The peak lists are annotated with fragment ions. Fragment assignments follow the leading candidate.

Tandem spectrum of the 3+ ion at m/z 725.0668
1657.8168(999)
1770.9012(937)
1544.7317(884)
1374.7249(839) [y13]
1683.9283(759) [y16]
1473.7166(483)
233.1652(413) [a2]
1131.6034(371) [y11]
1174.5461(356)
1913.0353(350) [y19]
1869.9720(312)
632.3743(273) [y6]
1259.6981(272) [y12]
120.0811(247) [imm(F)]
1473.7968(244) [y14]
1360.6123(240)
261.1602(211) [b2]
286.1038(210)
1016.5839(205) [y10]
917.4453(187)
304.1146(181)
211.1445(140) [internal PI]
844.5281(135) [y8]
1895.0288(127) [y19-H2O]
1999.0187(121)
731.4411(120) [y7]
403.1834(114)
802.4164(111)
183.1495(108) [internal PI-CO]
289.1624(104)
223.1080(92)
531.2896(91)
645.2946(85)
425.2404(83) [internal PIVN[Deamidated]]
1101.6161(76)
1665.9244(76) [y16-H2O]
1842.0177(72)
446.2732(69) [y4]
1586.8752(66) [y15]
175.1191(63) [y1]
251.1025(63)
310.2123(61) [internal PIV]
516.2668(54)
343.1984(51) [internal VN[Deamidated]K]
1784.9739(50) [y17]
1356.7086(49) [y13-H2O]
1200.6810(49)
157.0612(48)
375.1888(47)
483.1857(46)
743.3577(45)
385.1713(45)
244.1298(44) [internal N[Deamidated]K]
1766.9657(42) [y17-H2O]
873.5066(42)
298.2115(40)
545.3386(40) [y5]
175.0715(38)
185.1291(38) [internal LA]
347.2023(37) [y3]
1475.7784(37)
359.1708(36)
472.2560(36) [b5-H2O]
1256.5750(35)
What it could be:
1) FLAGTPIVN[Deamidated]KDGDLVSVVTAR - near certain
Modifications: deamidation on N9
Molecular formula: C97H161N25O31
Calculated mass: 2172.1790 Da
Backbone bonds with an ion: 16 of 20
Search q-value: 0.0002
Organism: Trichoplusia ni
Measured neutral mass: 2172.179 Da
Stretches of unproven order: F1-L2, A3-G4, G12-D13, T19-A20

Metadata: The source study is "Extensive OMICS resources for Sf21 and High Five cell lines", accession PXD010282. Species listed for the study: Spodoptera frugiperda and Trichoplusia ni. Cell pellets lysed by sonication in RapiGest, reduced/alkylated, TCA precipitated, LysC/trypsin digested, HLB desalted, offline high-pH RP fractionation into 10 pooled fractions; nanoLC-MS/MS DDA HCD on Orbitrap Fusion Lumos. Sample conditions: strain: High Five; material: cells; extract: tryptic peptides, high pH reversed-phase prefractionated; method: MaxQuant Andromeda peak list, HCD FTMS. The peptides come from proteins digested with trypsin. Note that fragments of known charge are reported as if singly charged.